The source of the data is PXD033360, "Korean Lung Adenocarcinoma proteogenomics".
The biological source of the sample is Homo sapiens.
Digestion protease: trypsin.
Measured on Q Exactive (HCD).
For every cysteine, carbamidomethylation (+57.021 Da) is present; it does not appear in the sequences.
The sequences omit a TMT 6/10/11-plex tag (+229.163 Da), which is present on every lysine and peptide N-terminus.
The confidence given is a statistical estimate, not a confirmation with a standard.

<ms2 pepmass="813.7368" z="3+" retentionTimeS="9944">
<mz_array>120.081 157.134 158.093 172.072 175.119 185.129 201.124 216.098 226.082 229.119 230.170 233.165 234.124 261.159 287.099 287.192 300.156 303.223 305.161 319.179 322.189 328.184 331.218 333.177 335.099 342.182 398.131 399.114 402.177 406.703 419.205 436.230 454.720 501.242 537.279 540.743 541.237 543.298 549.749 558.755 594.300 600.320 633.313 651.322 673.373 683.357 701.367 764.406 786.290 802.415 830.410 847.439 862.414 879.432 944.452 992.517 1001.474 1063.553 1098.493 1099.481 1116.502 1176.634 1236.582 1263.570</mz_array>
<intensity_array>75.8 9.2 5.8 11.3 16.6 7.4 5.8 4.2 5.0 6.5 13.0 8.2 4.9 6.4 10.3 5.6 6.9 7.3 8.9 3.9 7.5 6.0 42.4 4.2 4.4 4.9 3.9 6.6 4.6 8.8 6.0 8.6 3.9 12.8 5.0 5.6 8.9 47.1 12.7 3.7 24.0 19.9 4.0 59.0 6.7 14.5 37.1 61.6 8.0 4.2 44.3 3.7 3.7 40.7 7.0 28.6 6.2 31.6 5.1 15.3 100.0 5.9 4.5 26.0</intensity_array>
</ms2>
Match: TPDGTENGDFLALDLGGTNFR
Confidence in the match: very high, 99%
Backbone bonds with an ion: 19 of 20
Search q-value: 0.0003
Protein: Hexokinase-1 (HK1, P19367)
Protein positions: 519-539
Organism: Homo sapiens
Neutral mass: 2438.189 Da
Order not shown by the fragments: P2-D3
Peaks accounted for: 120.081 is imm. F | 157.134 is int. LA-CO | 158.093 is y1-NH3 | 172.072 is int. NG | 175.119 is y1 | 185.129 is int. LA | 201.124 is int. LD-CO | 216.098 is int. TN | 229.119 is int. LD | 230.170 is whole tag | 233.165 is int. FL-CO | 261.159 is int. FL | 287.099 is int. NGD | 300.156 is int. ALD | 303.223 is a1 | 305.161 is y2-NH3 | 322.189 is y2 | 331.218 is b1 | 419.205 is y3-NH3 | 436.230 is y3 | 537.279 is y4 | 543.298 is b3 | 594.300 is y5 | 600.320 is b4 | 633.313 is y6-H2O | 651.322 is y6 | 673.373 is a5 | 683.357 is b5-H2O | 701.367 is b5 | 764.406 is y7 | 802.415 is a6 | 830.410 is b6 | 862.414 is y8-NH3 | 879.432 is y8 | 944.452 is b7 | 992.517 is y9 | 1001.474 is b8 | 1063.553 is y10 | 1098.493 is b9-H2O | 1099.481 is b9-NH3 | 1116.502 is b9 | 1176.634 is y11 | 1263.570 is b10